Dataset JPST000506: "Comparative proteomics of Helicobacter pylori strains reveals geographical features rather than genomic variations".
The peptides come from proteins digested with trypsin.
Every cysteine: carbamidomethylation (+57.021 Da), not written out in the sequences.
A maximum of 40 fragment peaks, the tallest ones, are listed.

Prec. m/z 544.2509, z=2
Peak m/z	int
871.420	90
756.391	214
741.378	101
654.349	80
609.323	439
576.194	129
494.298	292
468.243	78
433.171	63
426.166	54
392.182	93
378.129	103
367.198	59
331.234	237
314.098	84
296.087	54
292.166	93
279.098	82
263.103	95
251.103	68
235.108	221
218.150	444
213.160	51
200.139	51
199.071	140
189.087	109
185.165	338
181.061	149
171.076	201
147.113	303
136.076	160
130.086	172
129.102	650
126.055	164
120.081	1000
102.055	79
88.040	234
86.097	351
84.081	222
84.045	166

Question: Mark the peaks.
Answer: 120.081 = imm. F, 129.102 = y1-H2O, 218.150 = y2, 609.323 = y5, 86.097 = imm. L/I, 147.113 = y1, 494.298 = y4, 331.234 = y3, 88.040 = imm. D, 84.081 = imm. K-NH3, 235.108 = internal-DF-CO, 756.391 = y6, 130.086 = y1-NH3, 84.045 = imm. E-H2O, 136.076 = imm. Y, 199.071 = b2-H2O, 576.194 = b5-H2O, 189.087 = a2, 378.129 = internal-DFD, 263.103 = internal-DF, 392.182 = internal-DYL, 871.420 = y7, 314.098 = b3-H2O, 279.098 = internal-DY, 102.055 = a1, 251.103 = internal-DY-CO, 426.166 = internal-FDY, 200.139 = y2-H2O

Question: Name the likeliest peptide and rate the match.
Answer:
- ESDFDYLAK, confident, 99%
Apparently also in the isolation window: VIYKPSSLSSVTGYK (3+, m/z 543.63): 213.160 = b2, 367.198 = y3, 468.243 = y4, 654.349 = y6, 741.378 = y7